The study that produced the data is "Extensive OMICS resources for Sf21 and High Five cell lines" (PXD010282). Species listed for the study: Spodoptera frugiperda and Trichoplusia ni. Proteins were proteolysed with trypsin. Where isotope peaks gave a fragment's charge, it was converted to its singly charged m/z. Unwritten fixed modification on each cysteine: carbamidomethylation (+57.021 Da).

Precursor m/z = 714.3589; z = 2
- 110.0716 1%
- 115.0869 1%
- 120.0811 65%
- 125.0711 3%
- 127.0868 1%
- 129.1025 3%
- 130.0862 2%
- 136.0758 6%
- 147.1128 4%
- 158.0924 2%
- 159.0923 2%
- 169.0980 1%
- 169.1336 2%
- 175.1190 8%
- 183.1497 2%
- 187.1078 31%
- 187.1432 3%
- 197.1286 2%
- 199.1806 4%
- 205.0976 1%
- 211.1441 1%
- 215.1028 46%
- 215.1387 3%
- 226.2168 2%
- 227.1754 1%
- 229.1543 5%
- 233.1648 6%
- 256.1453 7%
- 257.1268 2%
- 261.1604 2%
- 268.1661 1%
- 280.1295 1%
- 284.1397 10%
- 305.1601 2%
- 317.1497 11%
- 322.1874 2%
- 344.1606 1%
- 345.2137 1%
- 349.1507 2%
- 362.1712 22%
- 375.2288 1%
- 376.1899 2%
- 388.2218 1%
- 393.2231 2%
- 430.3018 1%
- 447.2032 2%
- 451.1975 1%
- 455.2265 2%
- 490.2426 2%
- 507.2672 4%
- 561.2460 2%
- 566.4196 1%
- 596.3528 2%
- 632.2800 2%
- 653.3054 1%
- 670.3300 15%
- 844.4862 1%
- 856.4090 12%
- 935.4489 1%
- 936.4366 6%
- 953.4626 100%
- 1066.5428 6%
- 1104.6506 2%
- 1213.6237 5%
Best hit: DVFLPWYNAFR
Estimated probability: 0.99
Modified residues: none | Monoisotopic mass: 1426.7034 Da | Mass error: -0.1 ppm | Explained intensity: 84% | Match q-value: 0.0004
Labelled peaks:
175.12 y1
322.19 y2
393.22 y3
507.27 y4
670.33 y5
856.41 y6
953.46 y7
1066.54 y8
1213.62 y9
215.10 b2
362.17 b3
158.09 y1-NH3
305.16 y2-NH3
490.24 y4-NH3
653.31 y5-NH3
936.44 y7-NH3
344.16 b3-H2O
187.11 a2
183.15 internal LP-CO
211.14 internal LP
233.16 internal FL-CO
256.15 internal PW-CO
261.16 internal FL
284.14 internal PW
349.15 internal YNA
447.20 internal PWY
561.25 internal PWYN
632.28 internal PWYNA
120.08 immonium F
136.08 immonium Y
159.09 immonium W